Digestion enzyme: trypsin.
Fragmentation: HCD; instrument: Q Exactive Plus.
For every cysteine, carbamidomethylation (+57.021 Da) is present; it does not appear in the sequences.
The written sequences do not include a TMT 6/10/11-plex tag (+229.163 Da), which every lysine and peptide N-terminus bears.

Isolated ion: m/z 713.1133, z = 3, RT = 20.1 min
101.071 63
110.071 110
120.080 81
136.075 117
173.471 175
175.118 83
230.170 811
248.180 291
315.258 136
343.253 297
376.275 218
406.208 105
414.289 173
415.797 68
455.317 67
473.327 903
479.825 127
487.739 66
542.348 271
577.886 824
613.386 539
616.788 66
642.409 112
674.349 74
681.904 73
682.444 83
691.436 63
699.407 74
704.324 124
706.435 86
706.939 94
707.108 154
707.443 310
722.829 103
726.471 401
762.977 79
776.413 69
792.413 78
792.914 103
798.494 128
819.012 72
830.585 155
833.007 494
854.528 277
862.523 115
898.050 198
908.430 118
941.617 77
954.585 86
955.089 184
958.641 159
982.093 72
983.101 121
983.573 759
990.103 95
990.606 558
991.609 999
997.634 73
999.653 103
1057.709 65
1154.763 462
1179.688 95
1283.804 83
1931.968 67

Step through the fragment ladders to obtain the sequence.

Converting the precursor at m/z 713.1133 (3+) to neutral mass gives 2136.318 Da.

y series from the C-terminal end, starting value H2O + H+ (19.018):
y1 376.275: +357.257 = K(+229.16)
y2 473.327: +97.052 = P
y3 830.585: +357.258 = K(+229.16)
y4 958.641: +128.056 = Q
y5 1057.709: +99.068 = V
y6 1154.763: +97.054 = P
y7 1283.804: +129.041 = E
Between the last y ion and the whole peptide (MH+): 853.52 = unidentified residues

The b-ion series, read from the N-terminus, with a start of 1.007 (one proton):
b1 343.253: +342.246 = L/I with the terminal +229.16
b2 414.289: +71.036 = A
b3 542.348: +128.059 = Q
b4 613.386: +71.038 = A
b5 726.471: +113.085 = L/I
b6 854.528: +128.057 = Q
b7 983.573: +129.045 = E
b9 1179.688: +196.115 = a gap that could be P + V

The matched peptide reads LAQALQEPVQKPK and has a calculated mass of 2136.324 Da. These steps cannot tell L from I.

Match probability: 0.99
Fragment matches:
| m/z | ion |
|---|---|
| 376.275 | y1 |
| 473.327 | y2 |
| 830.585 | y3 |
| 415.797 | y3^2 |
| 958.641 | y4 |
| 479.825 | y4^2 |
| 1057.709 | y5 |
| 1154.763 | y6 |
| 577.886 | y6^2 |
| 1283.804 | y7 |
| 642.409 | y7^2 |
| 706.435 | y8^2 |
| 762.977 | y9^2 |
| 798.494 | y10^2 |
| 862.523 | y11^2 |
| 898.050 | y12^2 |
| 343.253 | b1 |
| 414.289 | b2 |
| 542.348 | b3 |
| 613.386 | b4 |
| 726.471 | b5 |
| 854.528 | b6 |
| 983.573 | b7 |
| 1179.688 | b9 |
| 833.007 | b11^2 |
| 455.317 | y2-H2O |
| 941.617 | y4-NH3 |
| 315.258 | a1 |
| 707.108 | p-H2O^3 |
| 707.443 | p-NH3^3 |
| 682.444 | int. PVQK |
| 101.071 | immonium Q |
| 230.170 | intact tag |
| 706.939 | y8^2 isotope |